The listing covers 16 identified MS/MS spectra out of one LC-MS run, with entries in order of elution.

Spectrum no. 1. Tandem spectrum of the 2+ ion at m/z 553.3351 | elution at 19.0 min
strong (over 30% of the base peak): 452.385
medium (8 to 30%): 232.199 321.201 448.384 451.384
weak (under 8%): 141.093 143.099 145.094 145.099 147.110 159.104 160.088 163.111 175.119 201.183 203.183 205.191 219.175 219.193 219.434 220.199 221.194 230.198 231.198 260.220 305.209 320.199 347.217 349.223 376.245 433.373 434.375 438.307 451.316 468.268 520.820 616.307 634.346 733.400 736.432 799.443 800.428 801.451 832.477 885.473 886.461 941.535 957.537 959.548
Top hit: [+304.2054]-SNQVVVR - 90%
Monoisotopic mass: 1104.6558 Da; Bond coverage: 4 of 6; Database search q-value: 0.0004; Organism: Penaeus vannamei
Annotation: 175.119 y1, 634.346 b3, 733.400 b4, 832.477 b5

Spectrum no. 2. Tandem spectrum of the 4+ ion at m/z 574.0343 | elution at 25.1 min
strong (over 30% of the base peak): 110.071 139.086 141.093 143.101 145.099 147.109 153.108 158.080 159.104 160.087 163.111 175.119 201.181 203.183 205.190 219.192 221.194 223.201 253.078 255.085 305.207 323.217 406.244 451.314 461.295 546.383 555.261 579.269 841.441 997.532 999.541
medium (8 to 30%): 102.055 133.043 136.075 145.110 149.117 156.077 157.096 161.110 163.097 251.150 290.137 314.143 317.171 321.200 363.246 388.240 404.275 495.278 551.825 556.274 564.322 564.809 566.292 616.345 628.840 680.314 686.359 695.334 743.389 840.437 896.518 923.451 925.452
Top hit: [+304.2054]-TC[+57.0215]EEK[+304.2054]DNQTPFC[+57.0215]R - 90%
Monoisotopic mass: 2292.1088 Da; Bond coverage: 8 of 12; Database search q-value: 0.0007; Organism: Penaeus vannamei
Annotation: 102.055 imm. E, 133.043 imm. C(cam), 175.119 y1, 290.137 y4^2+, 566.292 b2, 579.269 y4, 628.840 b5^2+, 680.314 y5, 686.359 b6^2+, 695.334 b3, 743.389 b7^2+

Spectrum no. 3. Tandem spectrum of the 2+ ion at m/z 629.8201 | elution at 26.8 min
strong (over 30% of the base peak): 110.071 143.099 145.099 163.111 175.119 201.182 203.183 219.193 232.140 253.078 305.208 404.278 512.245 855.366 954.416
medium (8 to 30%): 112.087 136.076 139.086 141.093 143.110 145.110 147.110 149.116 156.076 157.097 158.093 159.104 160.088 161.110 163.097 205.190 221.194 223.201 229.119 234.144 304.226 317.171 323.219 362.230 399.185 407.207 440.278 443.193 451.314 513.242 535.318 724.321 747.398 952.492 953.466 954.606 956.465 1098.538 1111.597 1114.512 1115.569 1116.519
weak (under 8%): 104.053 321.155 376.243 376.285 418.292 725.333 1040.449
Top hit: [+304.2054]-VMPDSSYR - 95%
Monoisotopic mass: 1257.6330 Da; Bond coverage: 4 of 7; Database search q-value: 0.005; Organism: Penaeus vannamei
Annotation: 104.053 imm. M, 112.087 imm. R-NH3, 136.076 imm. Y, 158.093 y1-NH3, 175.119 y1, 321.155 y2-NH3, 376.285 a1, 404.278 b1, 407.207 y3-H2O, 512.245 y4, 535.318 b2, 724.321 y6, 747.398 b4, 855.366 y7

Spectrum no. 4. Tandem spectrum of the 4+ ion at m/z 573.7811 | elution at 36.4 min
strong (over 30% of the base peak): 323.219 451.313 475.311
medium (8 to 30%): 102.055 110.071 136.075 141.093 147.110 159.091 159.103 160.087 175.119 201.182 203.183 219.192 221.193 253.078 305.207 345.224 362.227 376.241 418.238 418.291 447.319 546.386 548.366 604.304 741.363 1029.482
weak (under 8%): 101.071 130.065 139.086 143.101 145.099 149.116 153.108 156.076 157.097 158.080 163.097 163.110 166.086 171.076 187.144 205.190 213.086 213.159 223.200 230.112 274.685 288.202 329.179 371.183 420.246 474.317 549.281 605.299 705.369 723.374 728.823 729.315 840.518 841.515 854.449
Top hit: [+304.2054]-TSETIDDEGWLHSGDIGR - 90%
Monoisotopic mass: 2291.0973 Da; Bond coverage: 8 of 17; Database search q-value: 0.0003; Organism: Penaeus vannamei
Annotation: 102.055 imm. E, 110.071 imm. H, 159.091 imm. W, 175.119 y1, 345.224 y3, 371.183 y7^2+, 549.281 y10^2+, 604.304 y6, 705.369 b4-H2O, 723.374 b4, 728.823 y13^2+, 741.363 y7, 854.449 y8

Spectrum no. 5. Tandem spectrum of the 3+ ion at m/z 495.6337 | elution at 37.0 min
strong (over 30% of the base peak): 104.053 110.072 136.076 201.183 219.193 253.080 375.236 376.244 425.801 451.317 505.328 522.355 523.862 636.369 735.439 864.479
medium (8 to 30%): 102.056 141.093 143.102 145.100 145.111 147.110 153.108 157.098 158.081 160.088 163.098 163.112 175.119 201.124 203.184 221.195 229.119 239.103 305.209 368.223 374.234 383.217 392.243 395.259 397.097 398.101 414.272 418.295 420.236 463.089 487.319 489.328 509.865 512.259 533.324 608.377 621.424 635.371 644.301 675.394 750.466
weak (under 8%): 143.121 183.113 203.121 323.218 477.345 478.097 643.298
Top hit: [+304.2054]-SIMVEVAK[+304.2054] - 99%
Monoisotopic mass: 1483.8894 Da; Bond coverage: 7 of 7; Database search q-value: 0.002; Organism: Penaeus vannamei
Annotation: 102.056 imm. E, 104.053 imm. M, 392.243 b1, 451.317 y1, 487.319 b2-H2O, 505.328 b2, 522.355 y2, 608.377 a3, 621.424 y3, 636.369 b3, 735.439 b4, 750.466 y4, 864.479 b5

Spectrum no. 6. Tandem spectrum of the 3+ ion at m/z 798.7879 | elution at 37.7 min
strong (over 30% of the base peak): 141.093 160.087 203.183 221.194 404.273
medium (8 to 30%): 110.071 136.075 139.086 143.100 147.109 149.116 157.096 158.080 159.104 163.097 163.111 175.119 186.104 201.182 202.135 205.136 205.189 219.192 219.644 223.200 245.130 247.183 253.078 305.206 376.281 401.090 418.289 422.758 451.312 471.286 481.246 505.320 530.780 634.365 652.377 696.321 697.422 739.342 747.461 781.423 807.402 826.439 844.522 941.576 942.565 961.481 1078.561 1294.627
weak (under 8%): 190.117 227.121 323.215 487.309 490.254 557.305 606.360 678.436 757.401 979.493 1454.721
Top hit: [+304.2054]-SATGADATVIYVPPPGAAK[+304.2054] - 90%
Monoisotopic mass: 2393.3416 Da; Bond coverage: 7 of 18; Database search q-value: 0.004; Organism: Penaeus vannamei
Annotation: 136.075 imm. Y, 422.758 y6^2+, 451.312 y1, 471.286 y7^2+, 505.320 y2-NH3, 747.461 y5, 807.402 b6, 844.522 y6, 941.576 y7, 961.481 b8-H2O, 979.493 b8, 1078.561 b9

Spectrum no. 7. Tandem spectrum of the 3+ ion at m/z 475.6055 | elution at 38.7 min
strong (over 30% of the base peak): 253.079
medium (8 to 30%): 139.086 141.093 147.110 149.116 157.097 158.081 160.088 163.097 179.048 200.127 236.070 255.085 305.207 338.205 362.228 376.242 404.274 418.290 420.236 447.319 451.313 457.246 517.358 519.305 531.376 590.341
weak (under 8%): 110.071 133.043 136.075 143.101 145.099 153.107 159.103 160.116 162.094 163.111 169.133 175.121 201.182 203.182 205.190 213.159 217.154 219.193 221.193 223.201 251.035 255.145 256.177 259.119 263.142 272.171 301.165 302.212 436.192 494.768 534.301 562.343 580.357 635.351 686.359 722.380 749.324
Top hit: [+304.2054]-DVAISTYVPR - 90%
Monoisotopic mass: 1423.7978 Da; Bond coverage: 8 of 9; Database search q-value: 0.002
Annotation: 136.075 imm. Y, 175.121 y1, 255.145 y2-NH3, 272.171 y2, 420.236 b1, 494.768 y9-NH3^2+, 519.305 b2, 534.301 y4, 562.343 a3, 590.341 b3, 635.351 y5, 722.380 y6

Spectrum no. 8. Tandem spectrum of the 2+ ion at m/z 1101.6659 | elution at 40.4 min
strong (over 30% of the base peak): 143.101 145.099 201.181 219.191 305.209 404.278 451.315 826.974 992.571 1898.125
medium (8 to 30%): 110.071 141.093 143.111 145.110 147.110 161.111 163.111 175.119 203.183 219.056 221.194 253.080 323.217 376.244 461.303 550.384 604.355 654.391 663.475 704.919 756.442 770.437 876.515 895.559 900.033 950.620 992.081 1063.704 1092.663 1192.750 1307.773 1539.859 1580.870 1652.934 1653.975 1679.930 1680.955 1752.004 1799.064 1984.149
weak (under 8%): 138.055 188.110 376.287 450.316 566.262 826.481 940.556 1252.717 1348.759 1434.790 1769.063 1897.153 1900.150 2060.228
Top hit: [+304.2054]-VGGK[+304.2054]LEDTMLVK[+304.2054] - 99%
Monoisotopic mass: 2201.3222 Da; Bond coverage: 10 of 11; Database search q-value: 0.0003; Organism: Penaeus vannamei
Annotation: 305.209 whole tag, 376.287 a1, 404.278 b1, 451.315 y1, 461.303 b2, 550.384 y2, 654.391 b7^2+, 663.475 y3, 704.919 b8^2+, 770.437 b9^2+, 826.974 b10^2+, 876.515 b11^2+, 895.559 y5, 900.033 y11^2+, 950.620 b4, 992.571 y6-H2O, 1063.704 b5, 1092.663 prec-H2O^2+, 1192.750 b6, 1252.717 y8, 1307.773 b7, 1539.859 b9, 1652.934 b10, 1752.004 b11, 1799.064 y11

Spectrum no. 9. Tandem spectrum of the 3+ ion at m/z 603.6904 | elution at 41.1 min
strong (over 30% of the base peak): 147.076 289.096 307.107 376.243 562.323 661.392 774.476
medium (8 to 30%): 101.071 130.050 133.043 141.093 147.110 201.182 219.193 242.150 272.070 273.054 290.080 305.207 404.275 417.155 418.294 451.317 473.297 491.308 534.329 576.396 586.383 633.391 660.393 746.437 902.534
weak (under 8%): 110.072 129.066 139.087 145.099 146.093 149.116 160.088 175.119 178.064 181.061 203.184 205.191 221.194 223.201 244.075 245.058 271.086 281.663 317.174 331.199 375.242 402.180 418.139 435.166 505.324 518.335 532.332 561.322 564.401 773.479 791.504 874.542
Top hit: [+304.2054]-EQAIIADAEIK[+304.2054] - 90%
Monoisotopic mass: 1808.0505 Da; Bond coverage: 4 of 10; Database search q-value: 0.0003; Organism: Penaeus vannamei
Annotation: 101.071 imm. Q, 451.317 y1, 534.329 a2, 562.323 b2, 564.401 y2, 746.437 b4

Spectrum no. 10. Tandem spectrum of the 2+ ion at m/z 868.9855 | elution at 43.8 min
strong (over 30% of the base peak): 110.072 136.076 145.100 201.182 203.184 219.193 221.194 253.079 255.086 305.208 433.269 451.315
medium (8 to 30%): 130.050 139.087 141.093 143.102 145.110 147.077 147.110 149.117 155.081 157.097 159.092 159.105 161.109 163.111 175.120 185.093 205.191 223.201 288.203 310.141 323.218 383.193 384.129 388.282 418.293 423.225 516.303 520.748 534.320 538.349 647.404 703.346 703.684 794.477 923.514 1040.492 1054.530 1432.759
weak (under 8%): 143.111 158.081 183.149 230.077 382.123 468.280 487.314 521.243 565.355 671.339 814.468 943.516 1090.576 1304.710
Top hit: [+304.2054]-QTLFEFESK[+304.2054] - 90%
Monoisotopic mass: 1735.9606 Da; Bond coverage: 7 of 8; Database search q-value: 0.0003
Annotation: 433.269 b1, 451.315 y1, 516.303 b2-H2O, 534.320 b2, 538.349 y2, 647.404 b3, 794.477 b4, 814.468 y4, 923.514 b5, 943.516 y5, 1090.576 y6, 1304.710 y8

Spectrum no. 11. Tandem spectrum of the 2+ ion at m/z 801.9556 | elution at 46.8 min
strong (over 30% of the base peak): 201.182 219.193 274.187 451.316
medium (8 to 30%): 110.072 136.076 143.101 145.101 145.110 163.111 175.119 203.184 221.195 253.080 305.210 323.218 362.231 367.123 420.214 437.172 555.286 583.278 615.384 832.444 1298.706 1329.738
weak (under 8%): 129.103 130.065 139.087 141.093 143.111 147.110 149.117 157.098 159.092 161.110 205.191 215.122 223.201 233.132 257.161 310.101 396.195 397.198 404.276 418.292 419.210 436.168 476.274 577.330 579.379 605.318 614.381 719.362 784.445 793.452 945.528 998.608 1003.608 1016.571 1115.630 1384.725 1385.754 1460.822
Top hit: [+304.2054]-GNEGGILAVVDVR - 99%
Monoisotopic mass: 1601.9044 Da; Bond coverage: 10 of 12; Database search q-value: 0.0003
Annotation: 175.119 y1, 257.161 y2-NH3, 274.187 y2, 305.210 whole tag, 362.231 b1, 476.274 b2, 577.330 a3, 605.318 b3, 719.362 b5, 793.452 prec-NH3^2+, 832.444 b6, 945.528 b7, 998.608 y10, 1016.571 b8, 1115.630 b9, 1329.738 b11

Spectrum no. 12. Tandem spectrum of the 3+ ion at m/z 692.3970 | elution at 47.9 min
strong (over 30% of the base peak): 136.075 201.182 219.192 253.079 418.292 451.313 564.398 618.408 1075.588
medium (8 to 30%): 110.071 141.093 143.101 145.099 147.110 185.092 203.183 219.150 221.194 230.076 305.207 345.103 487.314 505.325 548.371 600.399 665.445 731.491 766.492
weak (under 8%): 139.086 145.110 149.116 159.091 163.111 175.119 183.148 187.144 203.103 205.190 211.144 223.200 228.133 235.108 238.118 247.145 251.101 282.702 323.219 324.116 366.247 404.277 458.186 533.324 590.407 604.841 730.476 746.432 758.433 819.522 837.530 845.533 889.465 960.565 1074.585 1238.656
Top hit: [+304.2054]-LSIINDDYATTIK[+304.2054] - 99%
Monoisotopic mass: 2074.1771 Da; Bond coverage: 12 of 12; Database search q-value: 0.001; Organism: Penaeus vannamei
Annotation: 136.075 imm. Y, 185.092 TT-H2O internal, 203.103 TT internal, 228.133 IN internal, 230.076 ND internal, 235.108 YA internal, 282.702 y2^2+, 345.103 NDD internal, 418.292 b1, 451.313 y1, 458.186 INDD internal, 487.314 b2-H2O, 505.325 b2, 564.398 y2, 590.407 a3, 600.399 b3-H2O, 618.408 b3, 665.445 y3, 731.491 b4, 766.492 y4, 819.522 y5-H2O, 837.530 y5, 845.533 b5, 960.565 b6, 1075.588 b7, 1238.656 b8

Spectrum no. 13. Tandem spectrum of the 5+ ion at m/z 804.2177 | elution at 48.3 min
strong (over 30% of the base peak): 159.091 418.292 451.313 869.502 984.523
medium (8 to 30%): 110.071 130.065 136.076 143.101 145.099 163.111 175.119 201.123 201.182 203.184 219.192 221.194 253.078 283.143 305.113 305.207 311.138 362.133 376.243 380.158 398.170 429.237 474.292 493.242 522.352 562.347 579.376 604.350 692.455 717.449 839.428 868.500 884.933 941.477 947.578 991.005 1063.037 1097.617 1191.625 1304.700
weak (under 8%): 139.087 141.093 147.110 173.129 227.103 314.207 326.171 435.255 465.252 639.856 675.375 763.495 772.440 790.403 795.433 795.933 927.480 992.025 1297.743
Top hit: [+304.2054]-AIDIPAQGHAASGDC[+57.0215]IVSGWGALTEGGSSPSALQK[+304.2054] - 90%
Monoisotopic mass: 4016.0523 Da; Bond coverage: 14 of 34; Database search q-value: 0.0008
Annotation: 110.071 imm. H, 159.091 imm. W, 326.171 DIP internal, 376.243 b1, 451.313 y1, 474.292 y6^2+, 562.347 y2-NH3, 579.376 y2, 604.350 b3, 639.856 b10^2+, 675.375 b11^2+, 692.455 y3, 717.449 b4, 763.495 y4, 884.933 b15^2+, 941.477 b16^2+, 947.578 y6, 991.005 b17^2+, 1063.037 b19^2+

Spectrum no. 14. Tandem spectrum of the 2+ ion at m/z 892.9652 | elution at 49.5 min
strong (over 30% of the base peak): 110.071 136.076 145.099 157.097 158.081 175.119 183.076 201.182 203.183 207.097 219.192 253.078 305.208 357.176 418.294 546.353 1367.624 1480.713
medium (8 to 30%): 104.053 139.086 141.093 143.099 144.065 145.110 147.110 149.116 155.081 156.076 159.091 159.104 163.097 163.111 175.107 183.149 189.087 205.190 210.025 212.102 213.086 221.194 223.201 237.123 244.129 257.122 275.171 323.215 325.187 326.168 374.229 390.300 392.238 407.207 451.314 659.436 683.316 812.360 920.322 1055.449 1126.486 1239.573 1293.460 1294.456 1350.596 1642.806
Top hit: [+304.2054]-IQLANEEFETMR - 99%
Monoisotopic mass: 1783.9081 Da; Bond coverage: 8 of 11; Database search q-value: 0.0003; Organism: Penaeus vannamei
Annotation: 104.053 imm. M, 175.119 y1, 390.300 a1, 407.207 y3, 418.294 b1, 546.353 b2, 659.436 b3, 683.316 y5, 812.360 y6, 1055.449 y8, 1126.486 y9, 1239.573 y10, 1350.596 y11-NH3, 1367.624 y11

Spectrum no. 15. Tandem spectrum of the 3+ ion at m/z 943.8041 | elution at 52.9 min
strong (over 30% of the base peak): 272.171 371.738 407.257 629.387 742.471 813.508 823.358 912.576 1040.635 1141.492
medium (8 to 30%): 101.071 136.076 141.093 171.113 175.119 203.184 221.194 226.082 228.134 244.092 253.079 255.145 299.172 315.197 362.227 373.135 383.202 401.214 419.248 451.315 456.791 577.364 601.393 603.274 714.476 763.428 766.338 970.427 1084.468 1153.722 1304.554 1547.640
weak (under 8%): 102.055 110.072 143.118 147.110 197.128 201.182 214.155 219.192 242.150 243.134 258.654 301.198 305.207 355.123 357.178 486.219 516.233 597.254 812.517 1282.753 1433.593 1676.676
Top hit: [+304.2054]-GGPIIAVQIENEYGNFGYSDEPR - 99%
Monoisotopic mass: 2828.3924 Da; Bond coverage: 21 of 22; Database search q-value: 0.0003; Organism: Penaeus vannamei
Annotation: 101.071 imm. Q, 102.055 imm. E, 136.076 imm. Y, 143.118 AV-CO internal, 171.113 AV internal, 175.119 y1, 214.155 QI-CO internal, 226.082 EN-H2O internal, 228.134 VQ internal, 242.150 QI internal, 243.134 IE internal, 244.092 EN internal, 255.145 y2-NH3, 272.171 y2, 299.172 AVQ internal, 355.123 ENE-H2O internal, 357.178 IEN internal, 362.227 b1, 373.135 ENE internal, 383.202 y3-H2O, 401.214 y3, 419.248 b2, 486.219 IENE internal, 516.233 y4, 601.393 a4, 603.274 y5, 629.387 b4, 714.476 a5, 742.471 b5, 766.338 y6, 813.508 b6, 823.358 y7, 912.576 b7, 970.427 y8, 1040.635 b8, 1084.468 y9, 1141.492 y10, 1153.722 b9, 1282.753 b10, 1304.554 y11, 1433.593 y12, 1547.640 y13, 1676.676 y14

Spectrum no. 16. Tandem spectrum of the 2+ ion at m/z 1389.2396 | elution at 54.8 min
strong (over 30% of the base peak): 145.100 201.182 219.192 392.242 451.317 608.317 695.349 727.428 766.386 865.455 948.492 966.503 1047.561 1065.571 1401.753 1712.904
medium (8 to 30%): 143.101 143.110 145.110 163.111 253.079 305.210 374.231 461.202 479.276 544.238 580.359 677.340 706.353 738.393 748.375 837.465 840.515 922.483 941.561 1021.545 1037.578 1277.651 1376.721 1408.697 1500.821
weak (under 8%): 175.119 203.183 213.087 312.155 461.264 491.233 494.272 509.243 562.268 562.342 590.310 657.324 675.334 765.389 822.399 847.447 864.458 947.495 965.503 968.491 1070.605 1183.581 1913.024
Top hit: [+304.2054]-SSESAVTVPDVPSFETLFEK[+304.2054] - 99%
Monoisotopic mass: 2776.4632 Da; Bond coverage: 16 of 19; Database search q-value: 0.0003
Annotation: 213.087 PD internal, 305.210 whole tag, 312.155 VPD internal, 392.242 b1, 451.317 y1, 461.202 PSFE internal, 461.264 b2-H2O, 479.276 b2, 580.359 y2, 590.310 b3-H2O, 608.317 b3, 675.334 PSFETL internal, 677.340 b4-H2O, 695.349 b4, 727.428 y3, 738.393 a5, 748.375 b5-H2O, 766.386 b5, 837.465 a6, 840.515 y4, 847.447 b6-H2O, 865.455 b6, 941.561 y5, 948.492 b7-H2O, 966.503 b7, 1037.578 a8, 1047.561 b8-H2O, 1065.571 b8, 1070.605 y6, 1277.651 b10, 1376.721 b11, 1401.753 y9, 1500.821 y10, 1712.904 y12, 1913.024 y14

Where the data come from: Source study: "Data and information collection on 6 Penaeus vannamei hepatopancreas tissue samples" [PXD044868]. Organism of origin: Penaeus vannamei. Peptides were produced with trypsin as the protease. Spectrometer: Q Exactive HF.